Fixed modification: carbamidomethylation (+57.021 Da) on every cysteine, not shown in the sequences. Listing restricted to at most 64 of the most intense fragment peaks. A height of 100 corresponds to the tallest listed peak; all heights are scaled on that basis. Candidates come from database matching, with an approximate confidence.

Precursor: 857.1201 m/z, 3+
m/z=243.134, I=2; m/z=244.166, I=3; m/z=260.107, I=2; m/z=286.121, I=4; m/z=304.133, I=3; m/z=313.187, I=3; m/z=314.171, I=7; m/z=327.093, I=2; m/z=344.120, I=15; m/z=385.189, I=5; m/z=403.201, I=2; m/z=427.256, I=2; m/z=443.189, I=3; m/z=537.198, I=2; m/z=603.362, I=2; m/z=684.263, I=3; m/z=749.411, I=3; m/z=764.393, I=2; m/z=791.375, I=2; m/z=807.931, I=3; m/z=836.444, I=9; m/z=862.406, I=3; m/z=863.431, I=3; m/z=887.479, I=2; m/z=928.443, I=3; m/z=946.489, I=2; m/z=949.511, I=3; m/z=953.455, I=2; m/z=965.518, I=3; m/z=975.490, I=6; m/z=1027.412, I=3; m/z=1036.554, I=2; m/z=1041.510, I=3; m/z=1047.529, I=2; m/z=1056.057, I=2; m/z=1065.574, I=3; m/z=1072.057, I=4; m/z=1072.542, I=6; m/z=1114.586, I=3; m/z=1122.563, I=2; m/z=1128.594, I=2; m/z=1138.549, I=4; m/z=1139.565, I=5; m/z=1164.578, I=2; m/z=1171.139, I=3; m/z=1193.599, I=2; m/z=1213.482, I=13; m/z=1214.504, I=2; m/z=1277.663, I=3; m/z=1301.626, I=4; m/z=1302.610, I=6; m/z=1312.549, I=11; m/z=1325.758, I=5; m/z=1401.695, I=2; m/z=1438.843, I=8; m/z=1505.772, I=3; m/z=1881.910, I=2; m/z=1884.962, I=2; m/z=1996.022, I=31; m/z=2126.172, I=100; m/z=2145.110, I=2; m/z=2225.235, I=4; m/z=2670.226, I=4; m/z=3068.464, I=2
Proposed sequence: ALEIFPEFAAAHSNLASVLQQQGK (60%)
Fragment annotation: 314.171 is b3+; 427.256 is b4+; 1072.057 is y20++; 1128.594 is y21++; 1996.022 is y19+

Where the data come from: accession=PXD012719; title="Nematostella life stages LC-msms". Organism of origin: Nematostella vectensis. Protease: trypsin. Acquisition was done on Q Exactive. The software merged each recognised isotope cluster into one peak at charge 1.